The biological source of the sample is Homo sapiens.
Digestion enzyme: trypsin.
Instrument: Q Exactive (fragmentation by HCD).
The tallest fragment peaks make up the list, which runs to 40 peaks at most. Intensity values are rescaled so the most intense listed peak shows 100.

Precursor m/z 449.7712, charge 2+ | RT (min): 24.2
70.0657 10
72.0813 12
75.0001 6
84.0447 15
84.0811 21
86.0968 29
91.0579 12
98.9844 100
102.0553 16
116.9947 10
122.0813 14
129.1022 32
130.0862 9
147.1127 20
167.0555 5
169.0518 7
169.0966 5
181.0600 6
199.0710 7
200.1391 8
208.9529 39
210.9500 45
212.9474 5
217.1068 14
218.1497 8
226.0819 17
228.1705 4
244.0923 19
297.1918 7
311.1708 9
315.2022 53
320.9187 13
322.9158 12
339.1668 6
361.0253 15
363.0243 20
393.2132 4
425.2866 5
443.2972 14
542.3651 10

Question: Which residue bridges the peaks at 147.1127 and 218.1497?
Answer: Observed difference: 71.0370. Matching residue: alanine (A). Residue mass: 71.0371.

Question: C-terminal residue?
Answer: The residue is lysine (K).

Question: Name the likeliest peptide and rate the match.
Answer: ENIVKPAK
Match confidence: high, 99%

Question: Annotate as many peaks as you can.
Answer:
70.0657  imm. P
72.0813  imm. V
84.0447  imm. E-H2O
84.0811  imm. K-NH3
86.0968  imm. L/I
102.0553  a1
129.1022  y1-H2O
130.0862  y1-NH3
147.1127  y1
200.1391  y2-H2O
218.1497  y2
226.0819  b2-H2O
244.0923  b2
297.1918  y3-H2O
315.2022  y3
339.1668  b3-H2O
425.2866  y4-H2O
443.2972  y4
542.3651  y5

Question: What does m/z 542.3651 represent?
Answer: Assignment for m/z 542.3651: y5, i.e. the last 5 residues (VKPAK), charge 1+.

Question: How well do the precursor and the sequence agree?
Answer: m/z calculated: 449.7715. Resulting error: -0.6 ppm.

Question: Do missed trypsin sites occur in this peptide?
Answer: The peptide contains none.

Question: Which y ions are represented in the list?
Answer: y1, y2, y3, y4 and y5.